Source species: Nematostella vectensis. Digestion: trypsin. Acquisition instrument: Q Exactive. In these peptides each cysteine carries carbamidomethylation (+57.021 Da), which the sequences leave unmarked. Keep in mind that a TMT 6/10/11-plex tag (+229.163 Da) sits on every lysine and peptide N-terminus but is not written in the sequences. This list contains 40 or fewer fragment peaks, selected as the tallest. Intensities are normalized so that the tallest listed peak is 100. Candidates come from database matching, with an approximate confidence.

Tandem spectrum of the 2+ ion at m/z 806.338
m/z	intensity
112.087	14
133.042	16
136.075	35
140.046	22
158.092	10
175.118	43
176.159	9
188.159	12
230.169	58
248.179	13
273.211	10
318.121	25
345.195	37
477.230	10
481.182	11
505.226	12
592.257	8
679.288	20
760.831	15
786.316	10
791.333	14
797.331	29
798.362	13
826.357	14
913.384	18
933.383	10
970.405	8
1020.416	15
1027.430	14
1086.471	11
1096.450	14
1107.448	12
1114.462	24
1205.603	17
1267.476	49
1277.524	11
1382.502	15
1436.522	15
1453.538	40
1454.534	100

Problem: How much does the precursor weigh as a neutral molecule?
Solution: Evaluating 2 × (m/z − 1.00728) gives 1610.661 Da.

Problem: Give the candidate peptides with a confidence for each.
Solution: DCSSFSGGSYCR (prob. 99%)

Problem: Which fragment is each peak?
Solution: 175.118 -> y1 +R; 786.316 -> y7; 933.383 -> y8 +F; 1020.416 -> y9 +S; 1107.448 -> y10 +S; 1267.476 -> y11 +C; 345.195 -> b1 +D; 505.226 -> b2 +C; 592.257 -> b3 +S; 679.288 -> b4 +S; 826.357 -> b5 +F; 913.384 -> b6 +S; 970.405 -> b7 +G; 1027.430 -> b8 +G; 1114.462 -> b9 +S; 1277.524 -> b10 +Y; 158.092 -> y1-NH3; 318.121 -> y2-NH3; 481.182 -> y3-NH3; 1096.450 -> b9-H2O; 477.230 -> a2; 798.362 -> a5; 1086.471 -> a9; 797.331 -> p-H2O(2+); 112.087 -> immonium R-NH3; 133.042 -> immonium C(cam); 136.075 -> immonium Y; 230.169 -> intact tag

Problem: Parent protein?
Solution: Receptor protein-tyrosine kinase (NEMVEDRAFT_v1g209449, A7SAX4), residues 91 to 102.

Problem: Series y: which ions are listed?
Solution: y1, y7, y8, y9, y10 and y11.

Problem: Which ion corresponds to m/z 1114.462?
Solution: The ion b9 accounts for m/z 1114.462: the first 9 residues (DCSSFSGGS), charge 1+.

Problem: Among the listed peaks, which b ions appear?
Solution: b1, b2, b3, b4, b5, b6, b7, b8, b9 and b10.